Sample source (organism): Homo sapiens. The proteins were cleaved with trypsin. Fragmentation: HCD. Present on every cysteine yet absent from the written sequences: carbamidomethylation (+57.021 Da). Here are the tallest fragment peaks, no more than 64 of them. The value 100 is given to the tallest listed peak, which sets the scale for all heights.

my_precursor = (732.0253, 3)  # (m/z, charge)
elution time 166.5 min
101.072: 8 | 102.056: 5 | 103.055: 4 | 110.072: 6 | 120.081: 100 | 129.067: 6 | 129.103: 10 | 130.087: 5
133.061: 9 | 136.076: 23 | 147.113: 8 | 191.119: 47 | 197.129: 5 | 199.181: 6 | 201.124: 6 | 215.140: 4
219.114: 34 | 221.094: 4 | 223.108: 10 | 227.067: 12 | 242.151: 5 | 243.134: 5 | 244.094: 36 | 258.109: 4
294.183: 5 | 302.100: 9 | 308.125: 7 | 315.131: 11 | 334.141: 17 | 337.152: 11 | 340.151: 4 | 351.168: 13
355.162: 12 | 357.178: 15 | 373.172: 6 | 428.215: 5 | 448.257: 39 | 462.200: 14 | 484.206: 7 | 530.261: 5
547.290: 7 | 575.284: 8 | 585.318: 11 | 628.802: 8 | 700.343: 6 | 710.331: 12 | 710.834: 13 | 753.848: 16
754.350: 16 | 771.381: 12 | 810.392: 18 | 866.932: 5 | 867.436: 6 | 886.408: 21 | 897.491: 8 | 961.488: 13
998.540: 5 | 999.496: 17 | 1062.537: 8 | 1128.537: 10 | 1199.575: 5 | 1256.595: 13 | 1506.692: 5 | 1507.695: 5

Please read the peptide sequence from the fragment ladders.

The neutral mass is 2193.054 Da for the 3+ precursor at m/z 732.0253.

Start at 19.018 (water plus a proton) and follow the y series from the C-terminus:
y1 147.113: +128.095 = K
y2 294.183: +147.070 = F
y4 448.257: +154.074 = a gap consistent with G + P
y5 585.318: +137.061 = H
y6 700.343: +115.025 = D
y7 771.381: +71.038 = A
y8 886.408: +115.027 = D
y9 999.496: +113.088 = L/I
y10 1128.537: +129.041 = E
y11 1199.575: +71.038 = A
y12 1256.595: +57.020 = G
y14 1506.692: +250.097 = a gap consistent with S + Y
From: last y ion; to: whole peptide (MH+); difference: 687.37 = residues not identified by this step

The b-ion series, read from the N-terminus, with a start of 1.007 (one proton):
b2 219.114: +218.107 = a gap consistent with A + F
b3 334.141: +115.027 = possibly D
b4 462.200: +128.059 = Q
b5 575.284: +113.084 = L/I

b 575.284 plus y 1506.692 differs from the neutral mass plus two protons by 113.09 = L/I

These singly charged ions give only part of the sequence: [218.107][115.027]QLL[250.097]GAELDADH[154.074]FK. I and L are not distinguished.

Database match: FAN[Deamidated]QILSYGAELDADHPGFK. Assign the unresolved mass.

Gap 218.107 -> FA (218.106)
Gap 115.027 -> N[Deamidated] (115.027)
Gap 250.097 -> SY (250.095)
Gap 154.074 -> PG (154.074)
The peptide's calculated mass is 2193.038 Da.

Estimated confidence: highly likely, 95%
Explained peaks: 101.072 (imm(Q)) | 102.056 (imm(E)) | 110.072 (imm(H)) | 120.081 (imm(F)) | 129.067 (internal-GA) | 129.103 (y(1)-H2O) | 130.087 (y(1)-NH3) | 136.076 (imm(Y)) | 147.113 (y(1)) | 191.119 (a(2)) | 201.124 (internal-LS) | 215.140 (internal-EL-CO) | 219.114 (b(2)) | 221.094 (internal-YG) | 242.151 (internal-QI) | 243.134 (internal-EL) | 244.094 (internal-N[Deamidated]Q) | 258.109 (internal-GAE) | 294.183 (y(2)) | 302.100 (internal-DAD) | 308.125 (internal-SYG) | 315.131 (internal-AN[Deamidated]Q) | 334.141 (b(3)) | 357.178 (internal-N[Deamidated]QI) | 428.215 (internal-AN[Deamidated]QI) | 448.257 (y(4)) | 462.200 (b(4)) | 547.290 (a(5)) | 575.284 (b(5)) | 585.318 (y(5)) | 628.802 (y(12)++) | 700.343 (y(6)) | 710.331 (y(13)++) | 710.834 (y(13)++ isotope) | 753.848 (y(14)++) | 754.350 (y(7)-NH3) | 771.381 (y(7)) | 810.392 (y(15)++) | 866.932 (y(16)++) | 867.436 (y(16)++ isotope) | 886.408 (y(8)) | 999.496 (y(9)) | 1128.537 (y(10)) | 1199.575 (y(11)) | 1256.595 (y(12)) | 1506.692 (y(14)) | 1507.695 (y(14) isotope)